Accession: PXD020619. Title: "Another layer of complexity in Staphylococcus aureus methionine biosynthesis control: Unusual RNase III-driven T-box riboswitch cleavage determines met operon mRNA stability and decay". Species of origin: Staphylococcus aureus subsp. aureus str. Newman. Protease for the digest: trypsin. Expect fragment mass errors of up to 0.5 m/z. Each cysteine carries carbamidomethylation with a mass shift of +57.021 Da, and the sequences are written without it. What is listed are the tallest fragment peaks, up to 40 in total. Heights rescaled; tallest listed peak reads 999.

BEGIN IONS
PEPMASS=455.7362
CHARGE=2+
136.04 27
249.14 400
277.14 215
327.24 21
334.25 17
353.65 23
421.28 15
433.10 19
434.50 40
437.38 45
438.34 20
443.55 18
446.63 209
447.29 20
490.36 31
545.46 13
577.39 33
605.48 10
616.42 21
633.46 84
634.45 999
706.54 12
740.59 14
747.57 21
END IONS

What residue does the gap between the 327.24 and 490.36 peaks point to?
Peak-to-peak difference 163.12; matches tyrosine (Y), residue mass 163.06.

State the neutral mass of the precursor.
Result 909.458 Da; calc: (m/z − 1.00728) × 2.

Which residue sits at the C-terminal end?
Arginine (R).

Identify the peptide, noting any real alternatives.
YIGSYAAR[Label:13C(6)15N(4)] (confidence 99%)

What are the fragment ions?
  249.14 a2
  277.14 b2
  327.24 y3
  334.25 b3
  421.28 b4
  446.63 p-H2O++
  490.36 y4
  577.39 y5
  616.42 y6-H2O
  634.45 y6
  747.57 y7

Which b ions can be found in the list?
b2, b3 and b4.

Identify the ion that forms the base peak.
m/z 634.45 is assigned as y6, that is, the last 6 residues (GSYAAR), charge 1+.